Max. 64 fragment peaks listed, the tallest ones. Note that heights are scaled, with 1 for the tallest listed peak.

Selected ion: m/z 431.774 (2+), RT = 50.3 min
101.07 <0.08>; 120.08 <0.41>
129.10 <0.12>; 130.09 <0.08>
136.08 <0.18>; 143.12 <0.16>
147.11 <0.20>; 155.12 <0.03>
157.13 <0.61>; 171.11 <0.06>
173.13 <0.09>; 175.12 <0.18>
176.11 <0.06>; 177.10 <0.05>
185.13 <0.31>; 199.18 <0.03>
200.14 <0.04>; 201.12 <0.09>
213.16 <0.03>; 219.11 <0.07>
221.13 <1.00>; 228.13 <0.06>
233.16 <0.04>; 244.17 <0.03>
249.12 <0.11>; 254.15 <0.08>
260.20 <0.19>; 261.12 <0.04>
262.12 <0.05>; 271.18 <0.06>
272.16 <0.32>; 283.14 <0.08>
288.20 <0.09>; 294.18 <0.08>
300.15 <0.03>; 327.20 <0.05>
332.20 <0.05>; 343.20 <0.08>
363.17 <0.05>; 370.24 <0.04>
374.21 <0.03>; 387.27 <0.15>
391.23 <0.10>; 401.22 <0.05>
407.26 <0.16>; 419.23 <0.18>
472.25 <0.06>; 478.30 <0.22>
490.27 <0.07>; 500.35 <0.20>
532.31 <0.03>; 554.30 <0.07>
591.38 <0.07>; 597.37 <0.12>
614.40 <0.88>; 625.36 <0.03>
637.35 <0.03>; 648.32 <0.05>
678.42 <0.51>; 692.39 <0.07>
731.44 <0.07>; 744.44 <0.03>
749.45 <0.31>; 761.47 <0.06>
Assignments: y1 +K (147.11), y2 +I (260.20), y3 +F (407.26), y4 +A (478.30), y5 +I (591.38), y6 +S (678.42), y7 +A (749.45), b2 +LA (185.13), b3 +S (272.16), y1-H2O (129.10), y1-NH3 (130.09), y7-H2O (731.44), b3-H2O (254.15), a2 (157.13), a3 (244.17), internal IAF (332.20), internal ASIA (343.20), internal SIAF (419.23), F immonium (120.08)
Peptide call: LASIAFIK, probability 0.99
Modifications: none; Elemental formula: C42H71N9O10; Calculated mass: 861.5324 Da; Bonds covered: 7 of 7; Protein match: Dynein heavy chain, cytoplasmic (LOC116299720, A0A6P8I8B9); Order not fixed by the main ion series: none
Probably co-isolated: TFNLVLR (2+), giving y1 (175.12), b2 (249.12), y2 (288.20), b3 (363.17), y3 (387.27), y4 (500.35), y5 (614.40), y6 (761.47)

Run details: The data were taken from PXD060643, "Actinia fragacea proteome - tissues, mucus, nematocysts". The sample was taken from Actinia fragacea. Recorded for this sample: material: nematocysts; extract: SDT buffer protein extract, trypsin digest. Digestion was done with trypsin. Instrument: Q Exactive HF.